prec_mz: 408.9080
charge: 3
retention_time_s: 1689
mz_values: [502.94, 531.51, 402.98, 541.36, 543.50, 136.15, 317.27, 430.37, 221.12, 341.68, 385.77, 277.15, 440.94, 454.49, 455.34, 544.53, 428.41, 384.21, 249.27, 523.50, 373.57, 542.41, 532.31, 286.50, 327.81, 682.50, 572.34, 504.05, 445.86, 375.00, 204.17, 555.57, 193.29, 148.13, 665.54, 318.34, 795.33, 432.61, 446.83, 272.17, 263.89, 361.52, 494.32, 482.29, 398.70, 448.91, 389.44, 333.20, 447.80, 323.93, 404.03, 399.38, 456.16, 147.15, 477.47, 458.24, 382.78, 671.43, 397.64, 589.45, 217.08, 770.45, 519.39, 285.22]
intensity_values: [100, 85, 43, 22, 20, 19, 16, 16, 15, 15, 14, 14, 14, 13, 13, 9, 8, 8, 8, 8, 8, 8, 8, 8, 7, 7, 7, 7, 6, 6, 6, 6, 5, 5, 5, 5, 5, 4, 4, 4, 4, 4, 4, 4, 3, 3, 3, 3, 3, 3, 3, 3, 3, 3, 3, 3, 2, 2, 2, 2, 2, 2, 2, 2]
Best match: YGPHVQLLLGK
Est. probability: 99%
Molecular formula: C58H93N15O14 | Theoretical neutral mass: 1223.7026 Da | Precursor error: -0.4 ppm | Cleavages seen: 10 of 10 | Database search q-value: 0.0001
Assignments:
m/z 502.94: y(9)(2+)
m/z 531.51: y(10)(2+)
m/z 402.98: parent-H2O(3+)
m/z 543.50: y(5)
m/z 136.15: immonium Y
m/z 317.27: y(3)
m/z 430.37: y(4)
m/z 221.12: b(2)
m/z 341.68: b(6)(2+)
m/z 385.77: y(7)(2+)
m/z 454.49: y(8)(2+)
m/z 544.53: y(5)+i
m/z 682.50: b(6)
m/z 204.17: y(2)
m/z 147.15: y(1)
m/z 671.43: y(6)

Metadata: The sample is from Eubacterium limosum. Sample conditions: strain: ATCC 8486; genome: CP019962.1; material: cells; treatment: gamma-butyrobetaine as growth substrate; dose: 50 mM; medium: defined anaerobic low salt medium. Proteins were subjected to digestion with trypsin. Acquisition was done on Orbitrap Fusion. MS2 resolution: low (0.5 m/z tolerance).